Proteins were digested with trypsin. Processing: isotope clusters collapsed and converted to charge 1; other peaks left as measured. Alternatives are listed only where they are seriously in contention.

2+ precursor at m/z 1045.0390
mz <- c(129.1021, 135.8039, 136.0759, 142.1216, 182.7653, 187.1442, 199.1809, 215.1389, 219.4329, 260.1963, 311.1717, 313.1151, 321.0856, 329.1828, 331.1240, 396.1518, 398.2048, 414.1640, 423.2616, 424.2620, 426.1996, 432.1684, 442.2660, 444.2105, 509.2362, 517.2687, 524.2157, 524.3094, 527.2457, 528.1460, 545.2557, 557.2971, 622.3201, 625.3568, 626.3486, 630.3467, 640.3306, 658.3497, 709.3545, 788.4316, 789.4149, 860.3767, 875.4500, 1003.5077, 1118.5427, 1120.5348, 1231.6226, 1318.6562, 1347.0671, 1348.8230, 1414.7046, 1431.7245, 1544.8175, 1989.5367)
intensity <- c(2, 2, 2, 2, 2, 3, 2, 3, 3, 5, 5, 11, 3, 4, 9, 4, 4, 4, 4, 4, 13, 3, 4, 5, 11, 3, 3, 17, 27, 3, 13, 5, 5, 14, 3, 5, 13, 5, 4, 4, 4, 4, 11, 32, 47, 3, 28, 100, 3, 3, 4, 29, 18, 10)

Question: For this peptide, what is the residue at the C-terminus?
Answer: Lysine (K)

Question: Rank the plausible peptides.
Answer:
1. LTDGGTLLSIDGASYTTYLK (99%)

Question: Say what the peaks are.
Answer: 260.1963: y2 | 423.2616: y3 | 524.3094: y4 | 625.3568: y5 | 788.4316: y6 | 875.4500: y7 | 1003.5077: y9 | 1118.5427: y10 | 1231.6226: y11 | 1318.6562: y12 | 1431.7245: y13 | 1544.8175: y14 | 215.1389: b2 | 444.2105: b5 | 545.2557: b6 | 658.3497: b7 | 129.1021: y1-H2O | 1414.7046: y13-NH3 | 426.1996: b5-H2O | 527.2457: b6-H2O | 640.3306: b7-H2O | 187.1442: a2 | 630.3467: a7 | 329.1828: internal-GGTL | 331.1240: internal-TDGG | 136.0759: imm(Y)

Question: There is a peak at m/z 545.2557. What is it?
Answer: That peak, m/z 545.2557, is b6: the first 6 residues (LTDGGT), charge 1+.

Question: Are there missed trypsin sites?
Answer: No missed sites.

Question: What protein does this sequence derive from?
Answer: Acetyl-CoA carboxylase isoform X1 (LOC113498903, A0A7E5W2N9, Trichoplusia ni), residues 738 to 757.

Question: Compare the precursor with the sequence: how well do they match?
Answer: The computed m/z is 1045.0386; the error is therefore +0.4 ppm.